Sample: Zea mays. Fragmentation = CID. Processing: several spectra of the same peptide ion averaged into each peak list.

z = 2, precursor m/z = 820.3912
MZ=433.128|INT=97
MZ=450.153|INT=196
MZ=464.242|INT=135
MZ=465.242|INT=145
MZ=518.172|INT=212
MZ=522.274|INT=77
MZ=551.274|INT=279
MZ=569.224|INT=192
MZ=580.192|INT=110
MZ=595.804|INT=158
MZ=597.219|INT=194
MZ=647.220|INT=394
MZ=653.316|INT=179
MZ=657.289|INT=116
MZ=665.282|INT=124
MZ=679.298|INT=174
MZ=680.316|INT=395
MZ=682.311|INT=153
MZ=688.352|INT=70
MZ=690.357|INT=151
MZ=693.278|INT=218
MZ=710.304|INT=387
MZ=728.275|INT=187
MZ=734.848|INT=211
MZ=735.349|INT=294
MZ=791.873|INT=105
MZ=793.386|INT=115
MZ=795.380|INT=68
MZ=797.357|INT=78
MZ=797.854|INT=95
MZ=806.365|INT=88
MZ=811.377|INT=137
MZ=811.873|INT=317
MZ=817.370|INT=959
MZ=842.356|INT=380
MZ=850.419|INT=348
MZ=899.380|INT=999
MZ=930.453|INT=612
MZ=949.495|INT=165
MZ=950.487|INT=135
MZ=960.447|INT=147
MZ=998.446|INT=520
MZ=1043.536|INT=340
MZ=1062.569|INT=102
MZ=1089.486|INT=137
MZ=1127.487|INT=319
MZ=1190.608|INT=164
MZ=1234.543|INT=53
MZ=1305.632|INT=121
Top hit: GNYDFLIHESGPYK
Confidence: 99%
Formula: C76H106N18O23 | Calculated monoisotopic mass: 1638.7678 Da | Bond coverage: 10 of 13 | Order not fixed by the main ion series: G11-K14
Peak labels:
* 464.24 = y_4
* 551.27 = y_5
* 680.32 = y_6
* 817.37 = y_7
* 930.45 = y_8
* 1043.54 = y_9
* 522.27 = y_9++
* 1190.61 = y_10
* 595.80 = y_10++
* 1305.63 = y_11
* 653.32 = y_11++
* 734.85 = y_12++
* 791.87 = y_13++
* 450.15 = b_4
* 597.22 = b_5
* 710.30 = b_6
* 960.45 = b_8
* 1089.49 = b_9
* 433.13 = b_4-NH3
* 580.19 = b_5-NH3
* 693.28 = b_6-NH3
* 806.37 = b_7-NH3
* 657.29 = b_12-NH3++
* 569.22 = a_5
* 682.31 = a_6
* 811.38 = parent-H2O++
* 811.87 = parent-NH3++
* 735.35 = y_12++ isotope